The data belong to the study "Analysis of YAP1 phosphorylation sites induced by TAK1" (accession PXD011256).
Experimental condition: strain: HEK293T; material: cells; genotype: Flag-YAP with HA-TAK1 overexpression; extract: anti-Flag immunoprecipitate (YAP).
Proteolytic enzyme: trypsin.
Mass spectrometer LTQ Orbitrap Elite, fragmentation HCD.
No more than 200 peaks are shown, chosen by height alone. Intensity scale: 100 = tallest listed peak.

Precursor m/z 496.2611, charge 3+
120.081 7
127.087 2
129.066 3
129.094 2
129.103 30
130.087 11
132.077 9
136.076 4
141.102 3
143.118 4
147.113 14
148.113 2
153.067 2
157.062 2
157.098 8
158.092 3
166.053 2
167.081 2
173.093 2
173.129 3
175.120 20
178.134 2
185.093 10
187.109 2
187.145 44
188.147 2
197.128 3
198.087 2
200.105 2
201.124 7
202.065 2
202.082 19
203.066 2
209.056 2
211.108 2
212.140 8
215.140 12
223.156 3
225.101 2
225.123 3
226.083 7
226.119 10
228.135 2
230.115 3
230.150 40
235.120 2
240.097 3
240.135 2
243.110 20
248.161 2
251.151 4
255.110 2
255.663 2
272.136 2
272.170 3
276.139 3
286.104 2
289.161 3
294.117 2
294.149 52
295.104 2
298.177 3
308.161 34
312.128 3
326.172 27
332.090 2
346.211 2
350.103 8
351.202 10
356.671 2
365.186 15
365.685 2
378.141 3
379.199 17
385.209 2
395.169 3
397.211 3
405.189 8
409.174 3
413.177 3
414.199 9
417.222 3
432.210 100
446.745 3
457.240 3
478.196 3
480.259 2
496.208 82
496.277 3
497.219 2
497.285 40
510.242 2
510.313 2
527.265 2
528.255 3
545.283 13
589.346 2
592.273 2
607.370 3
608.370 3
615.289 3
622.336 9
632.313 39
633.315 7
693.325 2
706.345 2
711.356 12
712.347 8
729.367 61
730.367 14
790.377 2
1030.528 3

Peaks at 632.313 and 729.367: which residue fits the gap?
gap=97.054; residue=proline (P); residue mass=97.053

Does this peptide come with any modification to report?
Negative.

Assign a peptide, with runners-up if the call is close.
TINQSTLPSQQNR
Confidence: 99%

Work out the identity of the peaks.
y1: 175.120
y2: 289.161
y3: 417.222
y4: 545.283
y5: 632.313
y6: 729.367
y6++: 365.186
y9: 1030.528
b2: 215.140
b4: 457.240
y1-NH3: 158.092
y2-NH3: 272.136
y4-NH3: 528.255
y5-NH3: 615.289
y6-H2O: 711.356
y6-NH3: 712.347
y6-NH3++: 356.671
b2-H2O: 197.128
a2: 187.145
LPS internal: 298.177
a2 iso1: 188.147
y6++ iso1: 365.685
y5 iso1: 633.315
y6 iso1: 730.367

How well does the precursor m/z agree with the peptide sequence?
Theoretical m/z = 496.2585, thus error = +5.3 ppm.

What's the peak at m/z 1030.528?
What appears at m/z 1030.528 is y9, namely the last 9 residues (STLPSQQNR), charge 1+.

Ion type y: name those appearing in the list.
y1, y2, y3, y4, y5, y6 and y9.

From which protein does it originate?
Transcriptional coactivator YAP1 (YAP1, P46937), residues 428 to 440.